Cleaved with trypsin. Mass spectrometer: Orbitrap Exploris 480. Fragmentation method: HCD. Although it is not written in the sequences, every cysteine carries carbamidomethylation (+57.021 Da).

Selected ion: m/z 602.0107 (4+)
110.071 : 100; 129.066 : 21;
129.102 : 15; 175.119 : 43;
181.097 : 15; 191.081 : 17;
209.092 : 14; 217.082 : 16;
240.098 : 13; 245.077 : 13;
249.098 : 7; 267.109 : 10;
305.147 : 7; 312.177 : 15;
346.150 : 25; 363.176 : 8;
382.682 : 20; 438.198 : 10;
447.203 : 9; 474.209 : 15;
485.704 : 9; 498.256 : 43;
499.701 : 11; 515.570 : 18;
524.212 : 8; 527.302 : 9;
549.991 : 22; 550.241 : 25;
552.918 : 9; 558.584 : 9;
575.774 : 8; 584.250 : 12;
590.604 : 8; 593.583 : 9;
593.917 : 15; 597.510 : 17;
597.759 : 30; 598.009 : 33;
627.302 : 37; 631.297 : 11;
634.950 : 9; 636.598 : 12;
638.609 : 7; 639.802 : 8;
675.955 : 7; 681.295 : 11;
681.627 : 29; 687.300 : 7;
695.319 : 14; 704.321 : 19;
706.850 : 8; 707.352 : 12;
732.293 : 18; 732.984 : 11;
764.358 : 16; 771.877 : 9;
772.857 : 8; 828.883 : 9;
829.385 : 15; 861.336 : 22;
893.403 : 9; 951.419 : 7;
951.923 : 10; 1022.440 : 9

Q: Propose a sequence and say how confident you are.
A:
1) (pyro)-QPHQEEEHEQKEEHEWHR (almost certain, 99%)

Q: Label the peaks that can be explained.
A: 110.071 immonium H, 175.119 y1, 181.097 a2, 191.081 b2-H2O, 209.092 b2, 249.098 int. EH-H2O, 267.109 int. EH, 305.147 y4-H2O++, 312.177 y2, 346.150 b3, 363.176 int. PHQ, 382.682 y5++, 438.198 y6-H2O++, 447.203 y6++, 474.209 b4, 498.256 y3, 499.701 b8++, 515.570 y11+++, 524.212 int. HQEE, 549.991 y16++++, 550.241 y16++++ isotope, 558.584 y12+++, 575.774 y8++, 593.583 b14+++, 593.917 b14+++ isotope, 597.510 precursor-H2O++++, 597.759 precursor-NH3++++, 598.009 precursor-NH3++++ isotope, 627.302 y4, 636.598 b15+++, 639.802 y9++, 687.300 y15+++, 695.319 y10-H2O++, 704.321 y10++, 732.293 b6, 732.984 y16+++, 764.358 y5, 772.857 y11++, 861.336 b7, 893.403 y6, 1022.440 y7